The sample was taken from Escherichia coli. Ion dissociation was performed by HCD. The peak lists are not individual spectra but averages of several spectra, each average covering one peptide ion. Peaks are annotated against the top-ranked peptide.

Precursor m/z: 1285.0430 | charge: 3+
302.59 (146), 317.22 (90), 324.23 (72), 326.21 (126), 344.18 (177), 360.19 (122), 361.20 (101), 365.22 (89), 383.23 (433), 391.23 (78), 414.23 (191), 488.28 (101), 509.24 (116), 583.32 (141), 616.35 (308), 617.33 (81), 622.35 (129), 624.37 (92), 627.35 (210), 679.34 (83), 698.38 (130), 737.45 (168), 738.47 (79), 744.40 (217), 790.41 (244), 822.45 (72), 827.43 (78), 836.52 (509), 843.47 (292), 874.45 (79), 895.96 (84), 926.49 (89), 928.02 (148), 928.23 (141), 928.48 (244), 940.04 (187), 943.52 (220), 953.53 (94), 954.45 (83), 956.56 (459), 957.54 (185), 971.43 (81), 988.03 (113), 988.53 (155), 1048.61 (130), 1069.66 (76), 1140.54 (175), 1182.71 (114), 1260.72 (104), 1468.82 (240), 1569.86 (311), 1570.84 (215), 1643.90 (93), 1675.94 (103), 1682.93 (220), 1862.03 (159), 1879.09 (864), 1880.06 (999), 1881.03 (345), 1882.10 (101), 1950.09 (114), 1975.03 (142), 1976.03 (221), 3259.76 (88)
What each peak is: y_3+ 317.22, int(PIL) 324.23, b_4+ 414.23, y_5+ 488.28, int(PDPAQ) 509.24, y_7+ 616.35, b_6+ 624.37, b_7+ 737.45, y_8+ 744.40, b_16++ 822.45, b_8+ 836.52, y_9+ 843.47, b_17++ 895.96, y_19++ 940.04, b_18-H2O++ 943.52, y_10+ 956.56, b_19++ 988.03, b_19++ M+1 988.53, b_10+ 1048.61, y_11+ 1069.66, y_12+ 1182.71, y_15+ 1468.82, y_16+ 1569.86, y_16+ M+1 1570.84, b_16+ 1643.90, y_17+ 1682.93, y_19-NH3+ 1862.03, y_19+ 1879.09, y_19+ M+1 1880.06, y_20+ 1950.09, b_19+ 1975.03, b_19+ M+1 1976.03
Candidate sequences:
- GKIDPILVPDPAQVAEM(ox)LAPVLTGNDLILVQGAGNIGK	secure, 99%